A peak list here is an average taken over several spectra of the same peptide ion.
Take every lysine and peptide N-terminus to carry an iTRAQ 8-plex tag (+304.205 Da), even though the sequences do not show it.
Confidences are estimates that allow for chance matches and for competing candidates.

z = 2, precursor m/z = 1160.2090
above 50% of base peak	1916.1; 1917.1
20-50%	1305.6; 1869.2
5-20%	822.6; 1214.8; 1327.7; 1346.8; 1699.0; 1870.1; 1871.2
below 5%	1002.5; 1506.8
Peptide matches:
1. VPVITTVAGALATAEGIK [tentative, 60%]
Assignments:
y11: 1305.6
b15: 1699.0
b17: 1869.2
b17+i: 1870.1
y17: 1916.1
y17+i: 1917.1

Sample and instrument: Organism of origin: Arabidopsis thaliana. Precursors were fragmented using CID. MS2 resolution: low (0.5 m/z tolerance).